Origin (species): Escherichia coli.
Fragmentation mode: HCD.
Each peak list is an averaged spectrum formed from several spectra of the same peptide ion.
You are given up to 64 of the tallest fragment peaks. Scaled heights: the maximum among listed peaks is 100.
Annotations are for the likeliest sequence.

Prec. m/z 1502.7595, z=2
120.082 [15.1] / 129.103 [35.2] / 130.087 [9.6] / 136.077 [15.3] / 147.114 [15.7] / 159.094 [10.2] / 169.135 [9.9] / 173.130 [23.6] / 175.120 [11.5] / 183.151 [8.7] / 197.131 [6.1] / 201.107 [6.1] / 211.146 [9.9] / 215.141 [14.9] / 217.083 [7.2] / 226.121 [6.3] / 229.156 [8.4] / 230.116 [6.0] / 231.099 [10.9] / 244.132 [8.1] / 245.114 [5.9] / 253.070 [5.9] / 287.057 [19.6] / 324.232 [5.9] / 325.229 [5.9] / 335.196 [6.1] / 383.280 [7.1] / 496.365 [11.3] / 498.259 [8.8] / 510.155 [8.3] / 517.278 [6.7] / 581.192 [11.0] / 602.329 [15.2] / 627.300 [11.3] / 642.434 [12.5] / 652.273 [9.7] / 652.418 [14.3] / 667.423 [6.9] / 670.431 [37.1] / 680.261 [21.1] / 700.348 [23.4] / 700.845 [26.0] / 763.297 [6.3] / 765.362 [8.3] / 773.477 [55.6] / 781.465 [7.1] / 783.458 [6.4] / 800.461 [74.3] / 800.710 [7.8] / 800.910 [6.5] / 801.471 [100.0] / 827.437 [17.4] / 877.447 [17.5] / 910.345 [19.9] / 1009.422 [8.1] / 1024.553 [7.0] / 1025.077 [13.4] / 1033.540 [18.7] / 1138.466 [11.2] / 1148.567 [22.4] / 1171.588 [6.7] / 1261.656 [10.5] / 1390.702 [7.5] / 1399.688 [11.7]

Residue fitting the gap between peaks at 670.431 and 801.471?
Delta = 131.040; match: methionine (M) (residue mass 131.040).

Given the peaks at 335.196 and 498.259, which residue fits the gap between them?
gap=163.063; residue=tyrosine (Y); residue mass=163.063

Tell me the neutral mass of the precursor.
3003.504 Da, calculated as (m/z − 1.00728) × 2.

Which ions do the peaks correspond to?
147.114 y1 +K; 335.196 y3 +ST; 498.259 y4 +Y; 627.300 y5 +E; 877.447 y7 +LH; 1033.540 y9 +GV; 1148.567 y10 +D; 1261.656 y11 +I; 1390.702 y12 +E; 383.280 b3 +RIL; 496.365 b4 +L; 670.431 b6 +SS; 801.471 b7 +M; 129.103 y1-H2O; 130.087 y1-NH3; 800.910 y14-H2O^2; 652.418 b6-H2O; 783.458 b7-H2O; 642.434 a6; 773.477 a7; 136.077 immonium Y

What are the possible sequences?
1. RILLSSMPGC(cam)AVTEVEIDGVLHEYSTK | near certain